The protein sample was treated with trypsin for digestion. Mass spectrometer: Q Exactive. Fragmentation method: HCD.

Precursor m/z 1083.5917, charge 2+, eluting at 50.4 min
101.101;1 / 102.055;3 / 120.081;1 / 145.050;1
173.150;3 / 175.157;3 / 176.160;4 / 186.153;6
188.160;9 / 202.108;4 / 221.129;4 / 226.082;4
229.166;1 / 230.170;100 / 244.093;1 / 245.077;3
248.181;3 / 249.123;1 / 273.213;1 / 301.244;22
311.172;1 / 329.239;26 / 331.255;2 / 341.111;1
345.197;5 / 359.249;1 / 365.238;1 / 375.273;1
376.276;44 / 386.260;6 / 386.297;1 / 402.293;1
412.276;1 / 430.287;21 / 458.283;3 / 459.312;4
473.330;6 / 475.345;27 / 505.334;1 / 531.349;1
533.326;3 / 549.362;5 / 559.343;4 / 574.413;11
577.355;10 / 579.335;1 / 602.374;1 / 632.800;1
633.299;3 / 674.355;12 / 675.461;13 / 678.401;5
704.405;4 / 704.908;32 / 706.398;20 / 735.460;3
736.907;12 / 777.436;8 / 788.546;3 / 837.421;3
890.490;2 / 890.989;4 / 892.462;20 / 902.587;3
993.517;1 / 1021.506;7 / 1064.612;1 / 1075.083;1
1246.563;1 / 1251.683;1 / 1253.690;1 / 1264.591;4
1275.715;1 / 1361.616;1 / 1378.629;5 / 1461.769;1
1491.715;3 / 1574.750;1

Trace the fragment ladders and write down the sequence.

Charge 2+ and m/z 1083.5917 put the neutral mass of the precursor at 2165.169 Da.

y series, reading in from the C-terminus, initial value water plus a proton (19.018):
y1 376.276: +357.258 = K(+229.16)
y2 475.345: +99.069 = V
y3 574.413: +99.068 = V
y4 675.461: +101.048 = T
y5 788.546: +113.085 = L/I
y6 902.587: +114.041 = N
Step from the last y ion to MH+: 1263.59 = a gap (residues unknown)

Series: b; read from: N-terminus; start: a proton (1.007):
b1 329.239: +328.232 = V with the terminal +229.16
b2 430.287: +101.048 = T
b3 577.355: +147.068 = F
b4 706.398: +129.043 = E
b5 777.436: +71.038 = A
b6 892.462: +115.026 = D
b7 1021.506: +129.044 = E
b9 1264.591: +243.085 = a mass that would fit D + Q, or E + N, or G + W
b10 1378.629: +114.038 = N
b11 1491.715: +113.086 = L/I

Together the steps give [+229.1629]-VTFEADE[243.085]NLTVVK[+229.1629], with each open stretch written as its mass. Mass does not tell L from I, so L stands for either.

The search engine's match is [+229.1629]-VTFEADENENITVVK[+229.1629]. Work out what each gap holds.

- NE: calculated 243.086, observed 243.085
Total: 2165.162 Da calculated, 2165.169 Da from the precursor.

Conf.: confident, 99%
Interpreted peaks:
- y1, 376.276
- y2, 475.345
- y3, 574.413
- y4, 675.461
- y5, 788.546
- y6, 902.587
- b1, 329.239
- b2, 430.287
- b3, 577.355
- b4, 706.398
- b5, 777.436
- b6, 892.462
- b7, 1021.506
- b9, 1264.591
- b10, 1378.629
- b11, 1491.715
- y1-NH3, 359.249
- b2-H2O, 412.276
- b3-H2O, 559.343
- b10-NH3, 1361.616
- b12-H2O, 1574.750
- a1, 301.244
- a2, 402.293
- a3, 549.362
- a4, 678.401
- a7, 993.517
- precursor-NH3++, 1075.083
- internal-TF-CO, 221.129
- internal-EN-H2O, 226.082
- internal-EN, 244.093
- internal-DE, 245.077
- internal-TF, 249.123
- immonium E, 102.055
- immonium F, 120.081
- tag ion, 230.170